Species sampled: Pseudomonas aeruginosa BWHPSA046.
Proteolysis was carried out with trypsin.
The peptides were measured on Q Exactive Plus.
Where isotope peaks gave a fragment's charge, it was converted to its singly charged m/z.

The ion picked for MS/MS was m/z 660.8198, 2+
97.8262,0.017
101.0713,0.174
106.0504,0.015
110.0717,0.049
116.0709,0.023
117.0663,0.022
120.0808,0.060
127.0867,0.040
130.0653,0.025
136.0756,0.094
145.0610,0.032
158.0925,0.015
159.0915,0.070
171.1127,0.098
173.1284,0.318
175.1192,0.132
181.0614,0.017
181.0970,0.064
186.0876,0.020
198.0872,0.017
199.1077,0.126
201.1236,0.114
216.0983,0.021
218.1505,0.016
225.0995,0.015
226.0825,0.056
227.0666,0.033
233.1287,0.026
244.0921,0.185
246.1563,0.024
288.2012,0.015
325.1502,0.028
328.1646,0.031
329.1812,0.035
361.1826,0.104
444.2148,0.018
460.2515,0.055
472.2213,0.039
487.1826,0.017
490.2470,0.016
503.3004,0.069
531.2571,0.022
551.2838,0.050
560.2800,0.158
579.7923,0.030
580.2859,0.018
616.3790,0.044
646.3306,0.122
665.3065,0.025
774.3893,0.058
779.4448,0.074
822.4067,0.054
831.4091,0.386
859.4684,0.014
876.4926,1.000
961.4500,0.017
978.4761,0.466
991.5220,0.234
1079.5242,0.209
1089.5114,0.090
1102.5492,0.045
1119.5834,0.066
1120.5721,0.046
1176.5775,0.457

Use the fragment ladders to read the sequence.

Given a precursor m/z of 660.8198 and a charge of 2+, the neutral mass equals 1319.625 Da.

y series, reading in from the C-terminus, initial value water plus a proton (19.018):
y1 175.1192: +156.1014 = R
y? 361.1826: +186.0634 = a gap consistent with W, or A + D, or E + G
y? 460.2515: +99.0689 = V
y? 646.3306: +186.0791 = W
y? 774.3893: +128.0587 = Q
y? 831.4091: +57.0198 = G
y? 978.4761: +147.0670 = F
y? 1079.5242: +101.0481 = T
y? 1176.5775: +97.0533 = P
Difference between MH+ and the last y ion: 144.05 = a gap consistent with G + S

The steps fix {144.05}PTFGQWV{186.0634}R, where a mass stands for residues that they leave open.

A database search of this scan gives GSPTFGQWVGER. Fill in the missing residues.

The gap of 144.05 is GS, calculated 144.053.
The gap of 186.0634 is GE, calculated 186.064.
The whole peptide comes to 1319.626 Da, against 1319.625 measured.

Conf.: confident, 99%
Peak assignments: y(8) (978.4761), y(10) (1176.5775), y(7) (831.4091), y(9) (1079.5242), Imm-Q (101.0713), y(1) (175.1192), y(5) (646.3306), y(3) (361.1826), Imm-W (159.0915), Imm-F (120.0808), y(6) (774.3893), y(4) (460.2515), b(5)-H2O (472.2213), b(2) (145.0610), y(10)-H2O 2+ (579.7923), b(4)-H2O (325.1502), a(2) (117.0663), y(9)-H2O 2+ (531.2571), y(10)-NH3 2+ (580.2859), y(8)-NH3 (961.4500), y(1)-NH3 (158.0925)